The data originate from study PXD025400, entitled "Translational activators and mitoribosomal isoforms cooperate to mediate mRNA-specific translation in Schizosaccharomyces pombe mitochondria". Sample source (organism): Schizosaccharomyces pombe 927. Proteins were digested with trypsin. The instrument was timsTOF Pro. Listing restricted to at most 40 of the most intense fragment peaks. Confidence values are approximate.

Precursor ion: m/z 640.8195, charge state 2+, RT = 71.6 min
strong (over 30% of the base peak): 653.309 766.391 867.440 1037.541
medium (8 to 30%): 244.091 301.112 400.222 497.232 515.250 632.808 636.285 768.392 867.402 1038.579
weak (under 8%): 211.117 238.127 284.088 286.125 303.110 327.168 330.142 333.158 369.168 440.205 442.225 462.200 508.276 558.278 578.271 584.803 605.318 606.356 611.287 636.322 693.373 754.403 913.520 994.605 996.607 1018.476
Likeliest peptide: DQGITLPSYMR (0.99)
Chemical formula: C55H89N15O18S | Error: +1.1 ppm | Bonds covered: 5 of 10 | Organism: Schizosaccharomyces pombe | Precursor neutral mass: 1279.624 Da
Fragment annotation:
867.44 → y7
653.31 → y5
1037.54 → y9
766.39 → y6
497.23 → b5-H2O
636.29 → y5-NH3
301.11 → b3
244.09 → b2
515.25 → b5
284.09 → b3-NH3